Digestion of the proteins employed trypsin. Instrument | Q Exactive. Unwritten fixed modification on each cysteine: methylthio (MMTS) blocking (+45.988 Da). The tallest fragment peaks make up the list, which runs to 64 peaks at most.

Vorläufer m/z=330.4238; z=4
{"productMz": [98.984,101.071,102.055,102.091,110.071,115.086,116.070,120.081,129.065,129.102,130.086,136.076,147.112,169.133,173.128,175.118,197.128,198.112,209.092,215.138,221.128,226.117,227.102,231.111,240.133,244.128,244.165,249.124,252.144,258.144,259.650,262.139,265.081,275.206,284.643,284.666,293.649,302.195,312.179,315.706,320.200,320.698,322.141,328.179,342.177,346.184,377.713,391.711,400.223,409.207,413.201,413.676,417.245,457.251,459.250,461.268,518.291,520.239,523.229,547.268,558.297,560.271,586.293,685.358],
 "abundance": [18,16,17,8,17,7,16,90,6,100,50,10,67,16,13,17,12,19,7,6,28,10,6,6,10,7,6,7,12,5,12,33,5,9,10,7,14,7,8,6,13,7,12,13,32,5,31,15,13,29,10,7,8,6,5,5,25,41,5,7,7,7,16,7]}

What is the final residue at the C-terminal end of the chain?
Lysine [K].

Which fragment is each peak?
y1 = 147.112, y2 = 262.139, y3 = 409.207, b4 = 457.251, b5 = 586.293, b5++ = 293.649, b6++ = 342.177, b7++ = 391.711, y1-H2O = 129.102, y1-NH3 = 130.086, y2-H2O = 244.128, y4-NH3 = 520.239, b5-H2O++ = 284.643, a5 = 558.297, imm Q = 101.071, imm E = 102.055, imm F = 120.081

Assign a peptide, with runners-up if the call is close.
DGRKEPVQFDK
Conf.: 99%